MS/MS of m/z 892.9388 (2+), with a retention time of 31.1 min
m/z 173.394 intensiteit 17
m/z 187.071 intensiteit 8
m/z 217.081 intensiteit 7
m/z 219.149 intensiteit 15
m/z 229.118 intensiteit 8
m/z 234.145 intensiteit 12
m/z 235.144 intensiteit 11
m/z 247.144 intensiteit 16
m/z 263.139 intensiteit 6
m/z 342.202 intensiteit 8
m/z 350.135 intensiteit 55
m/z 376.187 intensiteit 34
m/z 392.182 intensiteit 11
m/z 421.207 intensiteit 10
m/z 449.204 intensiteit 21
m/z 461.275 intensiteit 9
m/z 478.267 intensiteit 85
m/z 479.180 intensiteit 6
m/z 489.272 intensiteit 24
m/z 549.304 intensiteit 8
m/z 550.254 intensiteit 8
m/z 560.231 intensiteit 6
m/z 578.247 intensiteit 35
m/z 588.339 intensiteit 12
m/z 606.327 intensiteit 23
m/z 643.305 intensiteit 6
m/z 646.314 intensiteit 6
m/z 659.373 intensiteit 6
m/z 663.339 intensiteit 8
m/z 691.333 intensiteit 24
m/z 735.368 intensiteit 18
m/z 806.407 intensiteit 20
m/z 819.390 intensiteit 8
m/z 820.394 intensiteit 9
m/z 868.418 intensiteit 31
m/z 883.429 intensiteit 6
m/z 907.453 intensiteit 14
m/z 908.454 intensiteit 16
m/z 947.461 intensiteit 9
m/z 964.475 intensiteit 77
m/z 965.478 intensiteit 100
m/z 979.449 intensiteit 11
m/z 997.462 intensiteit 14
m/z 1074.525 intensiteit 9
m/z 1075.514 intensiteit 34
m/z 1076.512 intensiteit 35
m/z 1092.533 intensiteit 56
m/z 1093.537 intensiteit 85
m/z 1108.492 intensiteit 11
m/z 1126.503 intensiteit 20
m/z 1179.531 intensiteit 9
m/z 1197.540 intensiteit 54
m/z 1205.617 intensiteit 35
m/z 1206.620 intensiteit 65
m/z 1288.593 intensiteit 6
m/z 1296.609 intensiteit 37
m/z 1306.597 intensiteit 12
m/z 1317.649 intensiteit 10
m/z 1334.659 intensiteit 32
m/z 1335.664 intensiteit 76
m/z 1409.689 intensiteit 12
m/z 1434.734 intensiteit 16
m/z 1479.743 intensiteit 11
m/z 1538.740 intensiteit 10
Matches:
  FVEIVAEEPQHTVSEA (high, 99%)
Chemical formula: C79H121N19O28
Calculated monoisotopic mass: 1783.8628 Da
Intensity explained: 24%
Bond coverage: 9 of 15
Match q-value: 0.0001
Protein's organism: Ferrimicrobium acidiphilum
Precursor neutral mass: 1783.863 Da
Interpreted peaks:
- y11, 1197.540
- y12, 1296.609
- b3, 376.187
- y8, 868.418
- b4, 489.272
- y10, 1126.503
- b2, 247.144
- a2, 219.149
- y9, 997.462
- y13, 1409.689
- b5, 588.339
- b13, 1479.743
- y9-H2O, 979.449
- y10-H2O, 1108.492
- y14, 1538.740
- y11-H2O, 1179.531
- a4, 461.275
- int VEI, 342.202
- y6, 643.305
- b6, 659.373
Likely interfering peptide: GEYVEIQGTAEGAPFSK (2+, m/z 891.93): b2 187.071, y2 234.145, b3 350.135, b4 449.204, y4 478.267, y5 549.304, b5 578.247, y6 606.327, b6 691.333, y7 735.368, y8 806.407, b7 819.390, y9 907.453, y10 964.475, y11 1092.533, y12 1205.617, y13 1334.659

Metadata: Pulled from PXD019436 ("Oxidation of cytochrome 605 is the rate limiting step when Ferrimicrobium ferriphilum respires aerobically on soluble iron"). Sample origin: Ferrimicrobium acidiphilum DSM 19497. Recorded for this sample: run type: fraction series; strain: DSM 19497; material: cells; fraction: basic reverse phase fraction 06. Protease used: trypsin. Spectra were acquired by HCD fragmentation; the instrument was Orbitrap Fusion.